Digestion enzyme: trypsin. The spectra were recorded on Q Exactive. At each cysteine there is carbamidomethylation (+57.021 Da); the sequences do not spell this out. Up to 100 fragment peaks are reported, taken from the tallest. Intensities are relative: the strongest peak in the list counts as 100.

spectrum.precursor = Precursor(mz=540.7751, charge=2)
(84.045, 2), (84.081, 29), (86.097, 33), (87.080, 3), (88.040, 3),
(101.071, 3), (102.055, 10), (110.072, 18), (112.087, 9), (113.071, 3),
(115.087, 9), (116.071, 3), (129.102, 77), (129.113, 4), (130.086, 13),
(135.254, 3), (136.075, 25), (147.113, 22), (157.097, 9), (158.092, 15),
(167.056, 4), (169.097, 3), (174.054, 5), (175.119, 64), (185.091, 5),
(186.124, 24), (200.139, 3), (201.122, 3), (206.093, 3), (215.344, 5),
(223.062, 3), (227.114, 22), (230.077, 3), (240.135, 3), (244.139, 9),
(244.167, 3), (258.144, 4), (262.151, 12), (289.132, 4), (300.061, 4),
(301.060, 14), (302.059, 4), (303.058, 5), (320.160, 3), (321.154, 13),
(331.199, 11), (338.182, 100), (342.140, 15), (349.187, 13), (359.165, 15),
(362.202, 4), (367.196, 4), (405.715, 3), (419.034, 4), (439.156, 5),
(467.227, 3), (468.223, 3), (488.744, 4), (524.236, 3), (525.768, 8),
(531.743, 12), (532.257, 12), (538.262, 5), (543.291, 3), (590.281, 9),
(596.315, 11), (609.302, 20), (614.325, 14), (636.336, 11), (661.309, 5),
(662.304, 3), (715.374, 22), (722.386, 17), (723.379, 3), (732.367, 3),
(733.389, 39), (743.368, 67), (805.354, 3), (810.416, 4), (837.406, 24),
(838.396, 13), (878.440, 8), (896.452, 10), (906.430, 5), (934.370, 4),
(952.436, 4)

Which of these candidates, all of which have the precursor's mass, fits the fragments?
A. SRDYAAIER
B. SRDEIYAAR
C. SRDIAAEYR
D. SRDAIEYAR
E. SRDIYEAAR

C fits best.

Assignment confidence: 0.99
Peak assignments:
84.05 → E-18 immonium
86.10 → L/I immonium
88.04 → D immonium
102.06 → E immonium
112.09 → R-17 immonium
129.11 → R immonium
136.08 → Y immonium
158.09 → y1-17
175.12 → y1
227.11 → b2-17
244.14 → b2
321.15 → y2-17
338.18 → y2
342.14 → b3-17
359.17 → b3
467.23 → y3
488.74 → y8-17^2
532.26 → prec-17^2
538.26 → y4
543.29 → b5
596.32 → b6-18
609.30 → y5
614.33 → b6
715.37 → a7
722.39 → y6
743.37 → b7
837.41 → y7
878.44 → a8
906.43 → b8